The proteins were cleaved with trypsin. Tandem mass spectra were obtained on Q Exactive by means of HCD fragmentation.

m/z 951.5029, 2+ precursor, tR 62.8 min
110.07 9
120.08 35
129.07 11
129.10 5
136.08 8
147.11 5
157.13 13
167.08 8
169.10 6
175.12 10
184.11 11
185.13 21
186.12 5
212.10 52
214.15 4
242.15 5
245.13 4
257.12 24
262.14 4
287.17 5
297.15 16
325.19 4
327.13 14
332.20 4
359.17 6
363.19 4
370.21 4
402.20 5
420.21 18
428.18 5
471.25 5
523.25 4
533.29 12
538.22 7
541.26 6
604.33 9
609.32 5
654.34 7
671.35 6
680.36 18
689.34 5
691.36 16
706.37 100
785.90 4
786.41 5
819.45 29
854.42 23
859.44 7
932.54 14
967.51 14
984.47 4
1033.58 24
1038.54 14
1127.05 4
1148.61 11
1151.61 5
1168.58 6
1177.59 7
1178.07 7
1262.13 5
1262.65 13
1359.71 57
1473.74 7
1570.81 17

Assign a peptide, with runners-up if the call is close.
ALFPNPNDTLLPGMFVR
Assignment confidence: 0.99

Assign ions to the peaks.
120.08: immonium F | 157.13: a2 | 175.12: y1 | 184.11: int PN-CO | 185.13: b2 | 212.10: int PN | 245.13: int FP | 327.13: int PND | 332.20: b3 | 359.17: int FPN | 428.18: int PNDT | 538.22: int PNPND | 541.26: int PNDTL | 609.32: y5 | 654.34: int PNDTLL | 671.35: y12-H2O++ | 680.36: y12++ | 689.34: y6-NH3 | 706.37: y6 | 785.90: y14++ | 786.41: y14++ iso1 | 819.45: y7 | 859.44: y15++ | 932.54: y8 | 1033.58: y9 | 1148.61: y10 | 1262.65: y11 | 1359.71: y12 | 1473.74: y13 | 1570.81: y14